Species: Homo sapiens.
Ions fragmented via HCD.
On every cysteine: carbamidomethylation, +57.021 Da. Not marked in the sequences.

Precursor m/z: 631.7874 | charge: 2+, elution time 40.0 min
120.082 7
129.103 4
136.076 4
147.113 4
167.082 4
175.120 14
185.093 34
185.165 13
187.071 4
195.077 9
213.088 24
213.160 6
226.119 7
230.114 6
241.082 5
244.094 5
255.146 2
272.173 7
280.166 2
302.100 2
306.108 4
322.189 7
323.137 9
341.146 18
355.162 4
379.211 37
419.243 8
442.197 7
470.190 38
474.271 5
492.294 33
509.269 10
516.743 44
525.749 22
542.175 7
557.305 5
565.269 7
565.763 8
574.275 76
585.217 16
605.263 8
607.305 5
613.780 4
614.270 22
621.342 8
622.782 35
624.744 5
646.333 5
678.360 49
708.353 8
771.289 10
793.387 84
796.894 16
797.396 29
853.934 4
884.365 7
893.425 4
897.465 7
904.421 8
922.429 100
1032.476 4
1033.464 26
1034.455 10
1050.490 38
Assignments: 175.120 = y1; 322.189 = y2; 379.211 = y3; 492.294 = y4; 621.342 = y5; 678.360 = y6; 793.387 = y7; 922.429 = y8; 1050.490 = y9; 525.749 = y9^2; 574.275 = y10^2; 213.088 = b2; 341.146 = b3; 470.190 = b4; 585.217 = b5; 771.289 = b7; 884.365 = b8; 904.421 = y8-H2O; 1032.476 = y9-H2O; 1033.464 = y9-NH3; 516.743 = y9-H2O^2; 565.269 = y10-H2O^2; 565.763 = y10-NH3^2; 195.077 = b2-H2O; 323.137 = b3-H2O; 185.093 = a2; 442.197 = a4; 622.782 = precursor-H2O^2; 187.071 = internal GE; 226.119 = internal PQ; 302.100 = internal EDG; 355.162 = internal PQE; 120.082 = Imm-F
Assignment: DPQEDGELGFR [99%]
Mods: none | Molecular formula: C53H79N15O21 | Explained intensity: 78%